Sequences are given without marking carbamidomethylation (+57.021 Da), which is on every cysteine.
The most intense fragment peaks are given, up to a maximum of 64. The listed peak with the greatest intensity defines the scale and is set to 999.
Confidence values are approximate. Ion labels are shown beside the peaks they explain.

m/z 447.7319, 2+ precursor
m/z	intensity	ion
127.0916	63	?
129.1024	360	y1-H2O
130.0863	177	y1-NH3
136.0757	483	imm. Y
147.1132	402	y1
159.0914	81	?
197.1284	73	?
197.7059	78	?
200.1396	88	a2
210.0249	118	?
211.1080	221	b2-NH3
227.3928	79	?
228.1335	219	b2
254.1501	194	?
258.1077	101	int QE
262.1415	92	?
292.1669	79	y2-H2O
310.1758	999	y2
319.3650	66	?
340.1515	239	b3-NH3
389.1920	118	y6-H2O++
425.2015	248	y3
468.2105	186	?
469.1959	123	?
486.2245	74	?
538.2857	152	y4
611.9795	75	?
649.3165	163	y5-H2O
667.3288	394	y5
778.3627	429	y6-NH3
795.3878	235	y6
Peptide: VQEIDYK
Probability: 99%
Mods: none
Monoisotopic mass: 893.4494 Da
Error: -0.2 ppm
Intensity explained: 80%
Bonds covered: 6 of 6
Organism: Escherichia coli
Neutral mass: 893.449 Da

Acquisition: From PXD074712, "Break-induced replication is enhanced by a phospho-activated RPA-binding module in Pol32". Species in the dataset: Escherichia coli and Saccharomyces cerevisiae. Recorded for this sample: material: recombinant Trx-Pol32 RBM (aa 248-264) fusion protein expressed in E. coli; treatment: in vitro kinase reaction with TAP-tagged Cdc7. The proteins had been digested by trypsin. For these measurements the instrument was Orbitrap Exploris 480 and fragmentation was done by HCD.